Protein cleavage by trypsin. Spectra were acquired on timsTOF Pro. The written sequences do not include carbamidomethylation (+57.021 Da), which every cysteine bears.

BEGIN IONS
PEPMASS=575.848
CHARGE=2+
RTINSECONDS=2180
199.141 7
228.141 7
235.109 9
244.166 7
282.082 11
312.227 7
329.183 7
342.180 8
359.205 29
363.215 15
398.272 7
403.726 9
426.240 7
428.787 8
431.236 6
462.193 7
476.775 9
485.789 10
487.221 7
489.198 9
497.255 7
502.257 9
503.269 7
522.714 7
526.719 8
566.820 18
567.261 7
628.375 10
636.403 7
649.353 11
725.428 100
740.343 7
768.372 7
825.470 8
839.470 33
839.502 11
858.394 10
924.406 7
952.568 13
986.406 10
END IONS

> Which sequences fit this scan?
  VVLNPLGVPSR (very high, 99%)

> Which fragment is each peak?
b2: 199.141
b3: 312.227
y3-17: 342.180
y3: 359.205
y7^2: 363.215
y9^2: 476.775
y6: 628.375
b6: 636.403
y7: 725.428
y8: 839.470
y9: 952.568